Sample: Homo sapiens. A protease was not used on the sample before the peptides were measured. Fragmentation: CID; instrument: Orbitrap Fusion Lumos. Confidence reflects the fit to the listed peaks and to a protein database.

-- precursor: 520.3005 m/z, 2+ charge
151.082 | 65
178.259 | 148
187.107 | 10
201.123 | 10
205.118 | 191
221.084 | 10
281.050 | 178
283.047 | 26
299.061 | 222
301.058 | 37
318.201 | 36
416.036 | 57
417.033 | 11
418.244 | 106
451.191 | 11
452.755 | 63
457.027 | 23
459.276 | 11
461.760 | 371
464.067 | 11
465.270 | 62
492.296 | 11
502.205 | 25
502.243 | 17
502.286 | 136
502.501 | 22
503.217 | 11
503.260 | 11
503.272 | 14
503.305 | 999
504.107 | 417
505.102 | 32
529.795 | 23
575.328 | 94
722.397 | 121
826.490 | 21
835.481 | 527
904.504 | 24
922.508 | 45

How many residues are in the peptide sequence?
9 residues.

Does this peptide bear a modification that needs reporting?
The answer is no.

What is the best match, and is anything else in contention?
RASFIFISV
Estimated probability: 0.99

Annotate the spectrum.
{"835.481": "b7", "461.760": "b8++", "205.118": "y2", "722.397": "b6", "418.244": "b7++", "575.328": "b5", "452.755": "b8-H2O++", "465.270": "y4", "922.508": "b8", "318.201": "y3", "904.504": "b8-H2O", "187.107": "y2-H2O"}

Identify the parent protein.
Equilibrative nucleobase transporter 1 (SLC43A3, Q8NBI5), residues 187 to 195.

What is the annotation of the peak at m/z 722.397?
It is b6 at m/z 722.397: the first 6 residues (RASFIF), charge 1+.

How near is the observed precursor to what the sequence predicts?
Calculated m/z: 520.3004; error: +0.2 ppm.

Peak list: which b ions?
b5, b6, b7 and b8.